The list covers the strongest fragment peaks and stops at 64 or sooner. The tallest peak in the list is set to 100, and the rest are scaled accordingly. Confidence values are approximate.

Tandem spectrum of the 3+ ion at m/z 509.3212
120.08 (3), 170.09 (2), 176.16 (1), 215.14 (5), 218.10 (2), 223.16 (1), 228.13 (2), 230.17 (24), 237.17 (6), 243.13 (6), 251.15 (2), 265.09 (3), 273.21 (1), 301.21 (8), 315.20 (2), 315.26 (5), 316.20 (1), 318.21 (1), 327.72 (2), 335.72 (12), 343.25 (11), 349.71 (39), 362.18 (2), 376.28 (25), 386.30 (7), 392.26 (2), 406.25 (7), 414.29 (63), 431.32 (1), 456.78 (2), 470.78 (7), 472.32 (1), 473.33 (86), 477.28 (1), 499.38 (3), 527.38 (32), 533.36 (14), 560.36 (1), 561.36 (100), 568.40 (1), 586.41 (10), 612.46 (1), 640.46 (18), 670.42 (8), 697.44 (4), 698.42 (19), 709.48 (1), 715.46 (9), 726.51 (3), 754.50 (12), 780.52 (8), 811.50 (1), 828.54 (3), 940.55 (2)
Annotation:
- y1 +K[TMT6plex], 376.28
- y2 +P, 473.33
- y2++, 237.17
- y3 +L, 586.41
- y4 +E, 715.46
- y5 +L, 828.54
- b1 +[TMT6plex]-I, 343.25
- b2 +A, 414.29
- b3 +F, 561.36
- b4 +H, 698.42
- b4++, 349.71
- b5 +L, 811.50
- b5++, 406.25
- b6 +E, 940.55
- b6++, 470.78
- y3-H2O, 568.40
- y4-H2O, 697.44
- a1, 315.26
- a2, 386.30
- a3, 533.36
- a4, 670.42
- int(LE-CO), 215.14
- int(HL-CO), 223.16
- int(LE), 243.13
- int(HL), 251.15
- imm. F, 120.08
- tag ion, 230.17
Putative peptide: [TMT6plex]-IAFHLELPK[TMT6plex]
Reliability: almost certain
Calculated mass: 1524.9434 Da; Precursor error: -1.1 ppm; Cleavages seen: 8 of 8; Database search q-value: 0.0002; Measured neutral mass: 1524.942 Da; Stretches of unproven order: none

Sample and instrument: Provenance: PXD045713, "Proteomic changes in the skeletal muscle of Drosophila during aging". The sample was sourced from Drosophila melanogaster. The sample: run type: fraction series; strain: w1118; material: thorax (skeletal muscle), male; mixed conditions: age 1 week and 8 weeks; fraction: 12. Protease for the digest: trypsin. Mass spectrometer Orbitrap Fusion, fragmentation HCD.